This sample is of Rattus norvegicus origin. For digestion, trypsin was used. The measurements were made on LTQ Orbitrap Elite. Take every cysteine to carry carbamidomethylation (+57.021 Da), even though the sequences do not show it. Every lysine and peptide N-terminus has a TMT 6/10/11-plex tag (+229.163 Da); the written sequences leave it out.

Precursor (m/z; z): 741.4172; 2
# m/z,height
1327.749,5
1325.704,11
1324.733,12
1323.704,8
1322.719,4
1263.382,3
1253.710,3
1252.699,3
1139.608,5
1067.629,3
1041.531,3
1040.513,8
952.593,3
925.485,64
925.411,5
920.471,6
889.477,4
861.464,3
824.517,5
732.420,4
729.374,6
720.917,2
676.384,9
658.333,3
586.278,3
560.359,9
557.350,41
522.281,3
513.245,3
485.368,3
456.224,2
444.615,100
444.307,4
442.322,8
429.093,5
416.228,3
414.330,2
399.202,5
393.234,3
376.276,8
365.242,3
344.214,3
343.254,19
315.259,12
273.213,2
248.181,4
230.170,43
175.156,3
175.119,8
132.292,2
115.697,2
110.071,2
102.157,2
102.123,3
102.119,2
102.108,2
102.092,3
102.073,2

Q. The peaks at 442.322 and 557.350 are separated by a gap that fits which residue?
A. Observed difference: 115.028. Matching residue: aspartate (D). Residue mass: 115.027.

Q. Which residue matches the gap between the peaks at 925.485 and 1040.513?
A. Gap of 115.028 observed, consistent with residue mass 115.027 for aspartate (D).

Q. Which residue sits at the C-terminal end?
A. R, arginine.

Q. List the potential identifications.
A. LVDPVAGAGGPGSR
Reliability: 0.99

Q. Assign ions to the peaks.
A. [(175.119, "y1"), (416.228, "y4"), (658.333, "y8"), (925.485, "y11"), (1040.513, "y12"), (343.254, "b1"), (442.322, "b2"), (557.350, "b3"), (824.517, "b6"), (399.202, "y4-NH3"), (456.224, "y5-NH3"), (513.245, "y6-NH3"), (315.259, "a1"), (414.330, "a2"), (732.420, "p-H2O++"), (230.170, "intact tag")]

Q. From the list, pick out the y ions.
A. y1, y4, y8, y11 and y12.

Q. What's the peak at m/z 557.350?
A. The peak at m/z 557.350 is assigned to b3, which represents the first 3 residues (LVD), charge 1+.

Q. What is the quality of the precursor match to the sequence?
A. Since the calculated m/z is 741.4173, the error works out to -0.2 ppm.